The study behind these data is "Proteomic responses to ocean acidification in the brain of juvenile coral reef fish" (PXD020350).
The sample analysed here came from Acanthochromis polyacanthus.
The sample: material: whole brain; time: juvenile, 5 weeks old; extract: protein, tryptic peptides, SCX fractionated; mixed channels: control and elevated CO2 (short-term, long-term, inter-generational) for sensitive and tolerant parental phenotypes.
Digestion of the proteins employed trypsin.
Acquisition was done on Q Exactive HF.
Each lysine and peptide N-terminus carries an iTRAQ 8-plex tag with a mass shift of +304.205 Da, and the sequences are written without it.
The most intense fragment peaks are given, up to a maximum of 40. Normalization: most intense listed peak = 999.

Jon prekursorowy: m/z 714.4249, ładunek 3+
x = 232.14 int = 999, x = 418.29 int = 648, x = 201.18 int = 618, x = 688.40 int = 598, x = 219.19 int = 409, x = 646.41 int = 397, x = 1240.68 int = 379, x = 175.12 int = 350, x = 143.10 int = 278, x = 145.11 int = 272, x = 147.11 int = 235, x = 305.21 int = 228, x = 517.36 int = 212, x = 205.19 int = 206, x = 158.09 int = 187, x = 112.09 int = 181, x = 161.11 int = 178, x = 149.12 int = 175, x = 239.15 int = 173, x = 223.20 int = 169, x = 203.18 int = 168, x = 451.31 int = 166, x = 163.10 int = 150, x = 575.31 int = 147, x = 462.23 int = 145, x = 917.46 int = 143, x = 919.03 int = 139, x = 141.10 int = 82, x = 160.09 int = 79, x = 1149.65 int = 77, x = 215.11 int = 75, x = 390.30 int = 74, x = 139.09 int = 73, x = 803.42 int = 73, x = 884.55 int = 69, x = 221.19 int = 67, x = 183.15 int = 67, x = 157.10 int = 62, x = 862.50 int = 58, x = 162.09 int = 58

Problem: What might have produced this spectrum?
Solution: LVEVRPLINDLLTEGR
Chance of being right: 0.99

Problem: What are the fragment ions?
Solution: 112.09 [immonium R-NH3]; 158.09 [y1-NH3]; 175.12 [y1]; 215.11 [y2-NH3]; 232.14 [y2]; 305.21 [intact tag]; 390.30 [a1]; 418.29 [b1]; 462.23 [y4]; 517.36 [b2]; 575.31 [y5]; 646.41 [b3]; 688.40 [y6]; 803.42 [y7]; 884.55 [b5-NH3]; 917.46 [y8]; 1240.68 [y11]

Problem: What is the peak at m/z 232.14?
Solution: The ion y2 gives the peak at m/z 232.14; it corresponds to the last 2 residues (GR), charge 1+.